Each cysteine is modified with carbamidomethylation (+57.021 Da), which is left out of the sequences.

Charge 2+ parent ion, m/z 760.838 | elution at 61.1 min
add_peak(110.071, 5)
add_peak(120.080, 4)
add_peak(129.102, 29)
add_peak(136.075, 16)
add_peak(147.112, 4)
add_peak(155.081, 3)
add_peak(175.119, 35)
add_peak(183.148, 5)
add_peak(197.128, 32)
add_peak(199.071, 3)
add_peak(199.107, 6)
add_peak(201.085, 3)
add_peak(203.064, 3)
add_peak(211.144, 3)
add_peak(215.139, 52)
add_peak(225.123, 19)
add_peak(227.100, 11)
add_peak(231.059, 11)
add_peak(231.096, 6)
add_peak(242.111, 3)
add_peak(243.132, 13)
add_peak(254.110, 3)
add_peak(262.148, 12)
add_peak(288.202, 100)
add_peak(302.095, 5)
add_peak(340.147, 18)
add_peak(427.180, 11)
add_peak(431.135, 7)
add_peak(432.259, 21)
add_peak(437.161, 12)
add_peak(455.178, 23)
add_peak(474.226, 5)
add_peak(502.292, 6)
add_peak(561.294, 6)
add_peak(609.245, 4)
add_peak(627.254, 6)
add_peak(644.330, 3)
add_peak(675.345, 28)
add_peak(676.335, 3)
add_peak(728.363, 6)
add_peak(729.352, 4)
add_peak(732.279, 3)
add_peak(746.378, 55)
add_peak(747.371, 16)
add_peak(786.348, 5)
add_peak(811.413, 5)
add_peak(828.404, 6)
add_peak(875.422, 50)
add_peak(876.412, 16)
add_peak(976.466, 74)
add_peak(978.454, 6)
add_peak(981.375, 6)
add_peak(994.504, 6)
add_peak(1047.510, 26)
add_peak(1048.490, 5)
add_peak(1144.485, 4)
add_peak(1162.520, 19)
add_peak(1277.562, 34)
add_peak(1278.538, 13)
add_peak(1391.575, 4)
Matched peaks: 175.12 (y1); 201.09 (internal EA); 203.06 (internal DD-CO); 215.14 (a2); 225.12 (b2-H2O); 231.06 (internal DD); 231.10 (internal TE); 243.13 (b2); 262.15 (y2); 302.10 (internal DDA); 340.15 (b3-H2O); 432.26 (y4); 455.18 (b4-H2O); 561.29 (y5); 627.25 (b6-H2O); 675.35 (y6); 728.36 (y7-H2O); 729.35 (y7-NH3); 746.38 (y7); 875.42 (y8); 976.47 (y9); 1047.51 (y10); 1162.52 (y11); 1277.56 (y12)
Rank 1: ELDDATEANEGLSR picked at isotope +1
Estimated confidence: 90%
Alternatives: -
Share of listed intensity explained: 59%
Source protein: Myosin-10 (Myh10, Q61879)
Precursor neutral mass: 1519.661 Da (M+1 peak)
Order not shown by the fragments: E1-L2, G11-L12

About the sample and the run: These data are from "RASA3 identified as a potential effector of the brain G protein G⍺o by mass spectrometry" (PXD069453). Sampled organism(s): Mus musculus. Experimental condition: material: whole brain lysate immunoprecipitate; treatment: anti-Gαo IP, GTPγS; dose: 100 µM nucleotide; extract: gel plug in-gel tryptic digest. The peptides come from proteins digested with trypsin. MS used: Q Exactive Plus.